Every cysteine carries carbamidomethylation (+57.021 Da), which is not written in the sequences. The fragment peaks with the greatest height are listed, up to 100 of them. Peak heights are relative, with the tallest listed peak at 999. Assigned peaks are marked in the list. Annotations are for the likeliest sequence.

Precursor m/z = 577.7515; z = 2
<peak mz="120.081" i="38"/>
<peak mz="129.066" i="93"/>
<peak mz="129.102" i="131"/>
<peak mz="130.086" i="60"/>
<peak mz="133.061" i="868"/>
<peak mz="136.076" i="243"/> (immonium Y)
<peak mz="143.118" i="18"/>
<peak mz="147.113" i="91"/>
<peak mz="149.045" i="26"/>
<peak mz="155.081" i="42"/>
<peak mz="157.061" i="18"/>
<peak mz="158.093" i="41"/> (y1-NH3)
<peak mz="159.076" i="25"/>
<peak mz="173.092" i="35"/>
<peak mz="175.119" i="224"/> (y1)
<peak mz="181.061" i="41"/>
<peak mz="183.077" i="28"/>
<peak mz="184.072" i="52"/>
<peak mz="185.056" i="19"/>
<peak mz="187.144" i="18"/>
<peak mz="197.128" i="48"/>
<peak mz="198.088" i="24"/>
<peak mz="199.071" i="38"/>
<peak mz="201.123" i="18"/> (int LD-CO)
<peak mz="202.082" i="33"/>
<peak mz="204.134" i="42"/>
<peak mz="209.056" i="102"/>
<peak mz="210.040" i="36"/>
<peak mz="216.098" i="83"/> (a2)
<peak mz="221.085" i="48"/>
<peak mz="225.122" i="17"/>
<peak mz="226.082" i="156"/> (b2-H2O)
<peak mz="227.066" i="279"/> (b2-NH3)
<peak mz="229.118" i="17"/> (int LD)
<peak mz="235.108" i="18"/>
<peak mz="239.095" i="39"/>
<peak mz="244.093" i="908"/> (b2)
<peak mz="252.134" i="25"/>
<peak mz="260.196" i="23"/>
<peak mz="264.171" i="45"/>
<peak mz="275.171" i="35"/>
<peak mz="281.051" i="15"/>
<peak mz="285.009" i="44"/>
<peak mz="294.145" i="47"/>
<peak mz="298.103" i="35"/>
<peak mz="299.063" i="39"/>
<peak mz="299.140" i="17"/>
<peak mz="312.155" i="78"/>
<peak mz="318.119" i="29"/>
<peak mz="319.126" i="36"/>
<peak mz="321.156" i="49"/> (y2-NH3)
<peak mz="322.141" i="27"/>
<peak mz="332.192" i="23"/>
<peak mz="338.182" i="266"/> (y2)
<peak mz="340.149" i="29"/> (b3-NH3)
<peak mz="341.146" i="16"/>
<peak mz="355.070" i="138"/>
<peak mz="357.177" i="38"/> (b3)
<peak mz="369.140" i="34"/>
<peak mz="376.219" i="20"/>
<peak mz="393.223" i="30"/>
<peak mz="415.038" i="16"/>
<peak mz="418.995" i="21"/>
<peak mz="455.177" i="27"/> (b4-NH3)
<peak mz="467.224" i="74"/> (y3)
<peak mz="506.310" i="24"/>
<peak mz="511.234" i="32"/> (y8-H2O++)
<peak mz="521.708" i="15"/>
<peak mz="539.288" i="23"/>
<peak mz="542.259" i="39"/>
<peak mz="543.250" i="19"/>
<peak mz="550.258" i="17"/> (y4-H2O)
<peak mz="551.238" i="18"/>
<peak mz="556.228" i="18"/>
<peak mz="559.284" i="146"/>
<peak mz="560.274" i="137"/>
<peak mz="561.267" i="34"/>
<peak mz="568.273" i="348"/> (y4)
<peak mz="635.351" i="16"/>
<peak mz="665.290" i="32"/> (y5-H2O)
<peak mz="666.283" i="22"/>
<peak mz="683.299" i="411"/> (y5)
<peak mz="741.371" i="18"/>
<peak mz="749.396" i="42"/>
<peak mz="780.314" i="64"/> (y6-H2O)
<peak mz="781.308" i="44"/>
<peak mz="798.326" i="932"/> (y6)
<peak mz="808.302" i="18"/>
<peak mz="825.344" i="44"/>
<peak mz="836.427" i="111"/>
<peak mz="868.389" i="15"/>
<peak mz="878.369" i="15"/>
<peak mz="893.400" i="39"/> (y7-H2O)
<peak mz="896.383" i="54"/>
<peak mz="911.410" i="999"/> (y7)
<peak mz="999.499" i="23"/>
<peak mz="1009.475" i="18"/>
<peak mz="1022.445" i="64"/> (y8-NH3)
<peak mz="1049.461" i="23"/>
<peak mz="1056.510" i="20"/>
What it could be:
#1 DQLDDTEYR [0.99]
Modifications: none; Intensity explained: 59%; Backbone bonds with an ion: 7 of 8; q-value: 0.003; Protein match: Apolipoprotein A-I (LOC127362115, A0A8P4GDQ8); Precursor neutral mass: 1153.488 Da; Order not shown by the fragments: D1-Q2

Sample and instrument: The sample is from Dicentrarchus labrax. Conditions of this sample: material: blood serum. Proteolysis: trypsin. Instrument: Orbitrap Exploris 480.